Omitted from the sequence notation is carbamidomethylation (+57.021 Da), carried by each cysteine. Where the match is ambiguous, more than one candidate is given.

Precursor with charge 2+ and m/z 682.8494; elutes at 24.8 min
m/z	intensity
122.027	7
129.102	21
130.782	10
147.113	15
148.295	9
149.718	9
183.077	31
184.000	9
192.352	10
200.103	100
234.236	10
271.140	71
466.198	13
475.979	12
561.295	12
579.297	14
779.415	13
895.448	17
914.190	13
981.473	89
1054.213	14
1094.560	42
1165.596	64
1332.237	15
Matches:
  AQAISDLSTTTEK, 0.99
Mods: none; Elemental formula: C56H97N15O24; Theoretical neutral mass: 1363.6831 Da; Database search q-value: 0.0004; Taxon: Flavobacterium johnsoniae; Measured neutral mass: 1363.684 Da; Residues the ladder does not order: A1-Q2, S5-D6, L7-S8, T9-E12
Ions assigned: 129.102 (y_1-H2O), 147.113 (y_1), 183.077 (b_2-NH3), 200.103 (b_2), 271.140 (b_3), 579.297 (y_5), 779.415 (y_7), 981.473 (y_9), 1094.560 (y_10), 1165.596 (y_11)

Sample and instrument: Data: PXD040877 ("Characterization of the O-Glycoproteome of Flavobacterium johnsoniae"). Biological source: Flavobacterium johnsoniae UW101. Sample conditions: strain: UW101; extract: SDS-PAGE gel bands, trypsin digest. The protease here was trypsin. Recorded on Orbitrap Fusion Lumos.